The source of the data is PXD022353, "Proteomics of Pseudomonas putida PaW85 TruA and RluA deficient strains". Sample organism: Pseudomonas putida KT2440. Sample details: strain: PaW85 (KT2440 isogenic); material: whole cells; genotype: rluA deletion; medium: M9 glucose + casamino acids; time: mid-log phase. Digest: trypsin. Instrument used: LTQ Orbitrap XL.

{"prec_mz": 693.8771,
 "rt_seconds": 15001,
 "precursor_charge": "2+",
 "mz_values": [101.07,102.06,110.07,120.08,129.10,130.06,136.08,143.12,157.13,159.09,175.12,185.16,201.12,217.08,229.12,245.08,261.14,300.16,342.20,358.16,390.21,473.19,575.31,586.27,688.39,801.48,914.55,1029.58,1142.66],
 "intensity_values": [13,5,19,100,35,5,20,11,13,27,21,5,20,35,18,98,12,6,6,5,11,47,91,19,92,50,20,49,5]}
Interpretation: DEIDLILGEITR 0.99
Modified residues: none | Calculated mass: 1385.7402 Da | Explained intensity: 68% | Backbone bonds with an ion: 7 of 11 | Species: Pseudomonas putida | Measured neutral mass: 1385.740 Da
Marked peaks: b2 245.08 | y6 688.39 | y5 575.31 | y7 801.48 | y9 1029.58 | b4 473.19 | a2 217.08 | y1 175.12 | y8 914.55 | int(ID-CO) 201.12 | b5 586.27 | int(ID) 229.12 | int(IDL) 342.20 | int(LGE) 300.16 | y10 1142.66 | b3 358.16 | imm. E 102.06